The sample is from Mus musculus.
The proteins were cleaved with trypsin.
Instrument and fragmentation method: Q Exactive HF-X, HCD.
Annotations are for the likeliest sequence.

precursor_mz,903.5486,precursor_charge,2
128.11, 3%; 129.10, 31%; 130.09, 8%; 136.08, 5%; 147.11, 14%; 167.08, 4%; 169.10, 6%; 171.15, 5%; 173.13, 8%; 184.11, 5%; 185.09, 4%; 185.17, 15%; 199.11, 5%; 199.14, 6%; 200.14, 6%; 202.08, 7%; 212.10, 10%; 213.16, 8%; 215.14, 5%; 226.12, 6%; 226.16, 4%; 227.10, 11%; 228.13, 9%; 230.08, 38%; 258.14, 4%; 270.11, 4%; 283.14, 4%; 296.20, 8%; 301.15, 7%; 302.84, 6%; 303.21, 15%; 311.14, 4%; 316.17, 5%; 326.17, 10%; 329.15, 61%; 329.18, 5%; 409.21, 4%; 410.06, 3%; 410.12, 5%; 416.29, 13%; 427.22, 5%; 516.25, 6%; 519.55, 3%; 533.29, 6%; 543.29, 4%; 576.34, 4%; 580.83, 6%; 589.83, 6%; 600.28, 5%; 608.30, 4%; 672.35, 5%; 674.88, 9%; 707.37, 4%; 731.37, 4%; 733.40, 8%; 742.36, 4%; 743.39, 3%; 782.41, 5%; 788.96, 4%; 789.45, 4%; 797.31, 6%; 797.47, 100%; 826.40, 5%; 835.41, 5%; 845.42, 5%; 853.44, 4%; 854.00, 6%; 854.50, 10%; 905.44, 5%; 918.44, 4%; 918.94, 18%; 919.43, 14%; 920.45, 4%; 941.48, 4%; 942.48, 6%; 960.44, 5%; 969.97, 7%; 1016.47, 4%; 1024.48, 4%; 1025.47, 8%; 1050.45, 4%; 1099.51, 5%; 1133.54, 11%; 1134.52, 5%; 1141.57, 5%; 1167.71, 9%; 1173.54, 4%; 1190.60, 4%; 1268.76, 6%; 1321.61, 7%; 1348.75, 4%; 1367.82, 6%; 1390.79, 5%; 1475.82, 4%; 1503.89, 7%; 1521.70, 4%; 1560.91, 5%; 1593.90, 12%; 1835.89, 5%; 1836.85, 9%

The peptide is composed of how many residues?
Its length is 17 residues.

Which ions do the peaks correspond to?
129.10,y1-H2O
130.09,y1-NH3
147.11,y1
185.17,a2
213.16,b2
303.21,y3
326.17,int PEV
416.29,y4
427.22,int PEVT
788.96,y15-NH3++
797.47,y15++
854.00,y16++
854.50,y16++ isotope
1167.71,y11
1268.76,y12
1367.82,y13
1390.79,b13
1503.89,b14
1560.91,b15
1593.90,y15

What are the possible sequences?
VLPEVTPNRLASIIGVK - 0.99

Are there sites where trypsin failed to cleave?
Uncut after R9; total 1.

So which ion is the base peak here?
m/z 797.47 is y15++: the last 15 residues (PEVTPNRLASIIGVK), charge 2+.

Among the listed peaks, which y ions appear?
y1, y3, y4, y11, y12, y13, y15 and y16.

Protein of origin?
E3 ubiquitin-protein ligase MYCBP2 (Mycbp2, Q7TPH6), residues 4136 to 4152.